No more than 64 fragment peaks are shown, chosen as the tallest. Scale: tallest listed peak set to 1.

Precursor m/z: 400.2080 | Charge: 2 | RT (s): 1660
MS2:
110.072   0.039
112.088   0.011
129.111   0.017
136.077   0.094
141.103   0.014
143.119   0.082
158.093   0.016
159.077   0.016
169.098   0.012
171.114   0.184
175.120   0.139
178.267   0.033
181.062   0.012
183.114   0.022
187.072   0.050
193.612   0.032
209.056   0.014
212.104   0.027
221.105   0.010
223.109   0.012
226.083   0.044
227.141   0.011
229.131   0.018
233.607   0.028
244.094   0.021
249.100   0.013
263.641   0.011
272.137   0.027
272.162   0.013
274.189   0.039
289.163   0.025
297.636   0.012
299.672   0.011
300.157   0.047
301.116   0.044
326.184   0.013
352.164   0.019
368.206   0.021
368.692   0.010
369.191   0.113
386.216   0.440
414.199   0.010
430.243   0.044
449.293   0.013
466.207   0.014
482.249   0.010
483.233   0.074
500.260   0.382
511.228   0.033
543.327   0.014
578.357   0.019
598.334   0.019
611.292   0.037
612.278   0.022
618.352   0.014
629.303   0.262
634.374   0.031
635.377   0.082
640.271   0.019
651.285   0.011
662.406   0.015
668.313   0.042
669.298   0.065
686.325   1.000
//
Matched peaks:
175.120	y1 +R
289.163	y2 +N
386.216	y3 +P
500.260	y4 +N
629.303	y5 +E
686.325	y6 +G
171.114	b2 +LG
300.157	b3 +E
414.199	b4 +N
158.093	y1-NH3
272.137	y2-NH3
368.206	y3-H2O
369.191	y3-NH3
482.249	y4-H2O
483.233	y4-NH3
611.292	y5-H2O
612.278	y5-NH3
668.313	y6-H2O
669.298	y6-NH3
143.119	a2
272.162	a3
159.077	int GE-CO
187.072	int GE
212.104	int NP
226.083	int EN-H2O
244.094	int EN
301.116	int GEN
112.088	imm(R-NH3)
Proposed sequence: LGENPNR [99%]
Modifications: none
Calculated monoisotopic mass: 798.3984 Da
Error: +3.8 ppm
Backbone bonds with an ion: 6 of 6
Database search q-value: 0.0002
Source protein: Probable oxidoreductase protein (RHE_PE00404, Q2K142)
Precursor neutral mass: 798.401 Da

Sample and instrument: Organism(s): Rhizobium etli CFN 42. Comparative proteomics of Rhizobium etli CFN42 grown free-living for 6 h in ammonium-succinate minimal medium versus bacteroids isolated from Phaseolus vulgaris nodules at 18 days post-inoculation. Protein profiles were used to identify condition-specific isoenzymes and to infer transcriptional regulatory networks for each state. Proteins were subjected to digestion with trypsin. Spectra were recorded on LTQ using HCD fragmentation.